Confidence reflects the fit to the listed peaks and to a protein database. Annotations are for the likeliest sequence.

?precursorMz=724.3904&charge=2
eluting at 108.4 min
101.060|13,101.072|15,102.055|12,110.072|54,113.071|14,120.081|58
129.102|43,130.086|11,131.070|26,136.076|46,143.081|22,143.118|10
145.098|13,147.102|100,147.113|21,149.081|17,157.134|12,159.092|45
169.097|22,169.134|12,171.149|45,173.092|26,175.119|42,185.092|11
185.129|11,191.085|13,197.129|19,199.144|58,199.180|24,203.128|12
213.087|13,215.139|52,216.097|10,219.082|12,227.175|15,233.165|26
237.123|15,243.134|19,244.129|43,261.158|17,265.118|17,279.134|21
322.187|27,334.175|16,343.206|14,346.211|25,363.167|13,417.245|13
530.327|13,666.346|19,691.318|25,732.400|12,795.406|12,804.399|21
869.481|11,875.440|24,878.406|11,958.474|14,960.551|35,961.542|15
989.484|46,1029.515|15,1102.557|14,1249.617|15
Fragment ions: {"y1": 175.119, "y3": 343.206, "y6": 691.318, "y7": 804.399, "y8": 875.440, "y9": 989.484, "y10": 1102.557, "y11": 1249.617, "b2": 199.144, "b3": 346.211, "y12-NH3(2+)": 666.346, "a2": 171.149, "immonium F": 120.081}
Interpretation: VVFINALC(+57.02)STPAR, probability 99%
Elemental formula: C64H106N18O18S; Calculated monoisotopic mass: 1446.7653 Da; Mass error: +0.6 ppm; Intensity explained: 27%; Source protein: EML-like second beta-propeller domain-containing protein (CHLRE_06g303400v5, A0A2K3DR49); Protein positions: 411-423; Species: Chlamydomonas reinhardtii; Stretches of unproven order: C8-T10, P11-A12

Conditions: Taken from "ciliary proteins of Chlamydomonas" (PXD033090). Organism(s): Chlamydomonas reinhardtii. The sample: strain: 21gr (CC-1690, mt+); genotype: wild type; material: cilia. The enzyme used for digestion was trypsin. Setup: Q Exactive HF, HCD.